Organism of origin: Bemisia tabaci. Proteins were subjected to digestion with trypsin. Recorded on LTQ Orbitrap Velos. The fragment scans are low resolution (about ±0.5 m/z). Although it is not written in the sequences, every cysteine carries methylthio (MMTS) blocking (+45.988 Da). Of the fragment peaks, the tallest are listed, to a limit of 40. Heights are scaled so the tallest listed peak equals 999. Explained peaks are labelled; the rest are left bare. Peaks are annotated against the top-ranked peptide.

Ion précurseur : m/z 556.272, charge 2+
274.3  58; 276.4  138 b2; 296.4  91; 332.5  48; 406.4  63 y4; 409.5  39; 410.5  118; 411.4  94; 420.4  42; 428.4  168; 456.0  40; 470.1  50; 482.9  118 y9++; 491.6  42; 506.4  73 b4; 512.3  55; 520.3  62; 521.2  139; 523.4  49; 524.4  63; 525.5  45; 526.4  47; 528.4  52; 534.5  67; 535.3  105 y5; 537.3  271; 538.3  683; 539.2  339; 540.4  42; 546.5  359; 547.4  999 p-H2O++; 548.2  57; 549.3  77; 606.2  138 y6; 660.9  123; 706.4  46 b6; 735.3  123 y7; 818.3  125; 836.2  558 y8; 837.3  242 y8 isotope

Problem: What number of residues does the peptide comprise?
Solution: Its length is 10 residues.

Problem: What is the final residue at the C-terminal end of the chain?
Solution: Arginine, symbol R.

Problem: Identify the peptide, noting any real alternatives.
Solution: FKTEAEGSSR
Estimated confidence: 99%

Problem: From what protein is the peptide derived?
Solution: Rho-associated protein kinase let-502 (BEMITA_LOCUS2082, A0A9P0CAV7), residues 552 to 561.

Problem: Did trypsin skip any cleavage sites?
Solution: n = 1; after K2.

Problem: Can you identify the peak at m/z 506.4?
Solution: mz=506.4; ion=b4; description=the first 4 residues (FKTE), charge 1+

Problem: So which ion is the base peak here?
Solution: The identity of the m/z 547.4 peak is p-H2O++: the whole peptide after loss of water.